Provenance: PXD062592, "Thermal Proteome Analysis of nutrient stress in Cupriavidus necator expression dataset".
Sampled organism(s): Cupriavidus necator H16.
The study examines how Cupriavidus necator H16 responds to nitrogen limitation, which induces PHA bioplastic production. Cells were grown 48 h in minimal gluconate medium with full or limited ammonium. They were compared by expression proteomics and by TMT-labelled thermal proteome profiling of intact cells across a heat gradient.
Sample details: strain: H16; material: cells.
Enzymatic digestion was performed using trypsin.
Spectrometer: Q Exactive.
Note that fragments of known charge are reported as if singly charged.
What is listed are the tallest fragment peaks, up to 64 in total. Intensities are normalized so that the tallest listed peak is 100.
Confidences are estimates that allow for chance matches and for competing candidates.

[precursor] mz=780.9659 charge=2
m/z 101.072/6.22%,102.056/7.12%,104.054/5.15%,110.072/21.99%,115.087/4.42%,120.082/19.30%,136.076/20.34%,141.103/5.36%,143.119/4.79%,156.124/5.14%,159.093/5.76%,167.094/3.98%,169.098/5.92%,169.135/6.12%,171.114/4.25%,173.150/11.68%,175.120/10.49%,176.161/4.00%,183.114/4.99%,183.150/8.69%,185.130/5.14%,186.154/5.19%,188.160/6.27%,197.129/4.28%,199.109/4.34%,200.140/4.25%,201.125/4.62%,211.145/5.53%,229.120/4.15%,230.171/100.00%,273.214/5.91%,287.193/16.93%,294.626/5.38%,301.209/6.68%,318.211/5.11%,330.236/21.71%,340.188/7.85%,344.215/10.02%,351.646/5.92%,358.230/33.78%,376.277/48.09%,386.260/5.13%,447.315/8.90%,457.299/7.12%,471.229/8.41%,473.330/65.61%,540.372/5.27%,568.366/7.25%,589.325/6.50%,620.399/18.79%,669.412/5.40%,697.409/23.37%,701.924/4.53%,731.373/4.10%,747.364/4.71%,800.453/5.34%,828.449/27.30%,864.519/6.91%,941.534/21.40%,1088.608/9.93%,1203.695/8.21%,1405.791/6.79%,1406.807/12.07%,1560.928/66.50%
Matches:
#1 (+229.16)-GAPIEMIFPK(+229.16)	99%
Modified residues: a TMT 6/10/11-plex tag on the N-terminus and a TMT 6/10/11-plex tag on K10
Chemical formula: C68[13C]8H123N13[15N]2O17S
Calculated monoisotopic mass: 1559.9151 Da
Mass error: +1.4 ppm
Bond coverage: 8 of 9
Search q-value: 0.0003
Protein match: 2-aminoethylphosphonate ABC transporter substrate-binding protein (H16_B1950, Q0JZU2)
Protein's organism: Cupriavidus necator
Neutral mass: 1559.917 Da
Cleavage: one end was not made by the enzyme
Residues the ladder does not order: P3-I4
Ion assignments: immonium E 102.056; immonium M 104.054; immonium F 120.082; internal AP-CO 141.103; internal AP 169.098; internal PI-CO 183.150; internal PI 211.145; cleaved tag 230.171; b1 287.193; a2 330.236; internal PIE 340.188; b2 358.230; y1 376.277; internal PIEM 471.229; y2 473.330; a4 540.372; b4 568.366; y3 620.399; a5 669.412; b5 697.409; a6 800.453; b6 828.449; y5 864.519; b7 941.534; b8 1088.608; y8 1203.695; parent 1560.928